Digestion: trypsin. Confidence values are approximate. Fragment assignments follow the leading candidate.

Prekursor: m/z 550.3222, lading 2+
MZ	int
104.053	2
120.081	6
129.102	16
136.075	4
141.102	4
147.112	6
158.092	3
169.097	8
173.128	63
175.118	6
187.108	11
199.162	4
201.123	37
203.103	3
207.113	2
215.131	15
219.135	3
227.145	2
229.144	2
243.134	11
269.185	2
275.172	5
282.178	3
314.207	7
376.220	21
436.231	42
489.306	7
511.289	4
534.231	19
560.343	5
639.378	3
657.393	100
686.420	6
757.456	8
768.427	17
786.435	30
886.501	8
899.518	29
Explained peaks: 147.11 -> y1, 275.17 -> y3, 376.22 -> y4, 489.31 -> y5, 560.34 -> y6, 657.39 -> y7, 786.44 -> y8, 899.52 -> y9, 201.12 -> b2, 314.21 -> b3, 129.10 -> y1-H2O, 639.38 -> y7-H2O, 768.43 -> y8-H2O, 173.13 -> a2, 141.10 -> int PA-CO, 169.10 -> int PA, 243.13 -> int IE, 511.29 -> int PAITGA
Peptide: SLIEPAITGAK (firm)
Calculated monoisotopic mass: 1098.6285 Da; Neutral mass: 1098.630 Da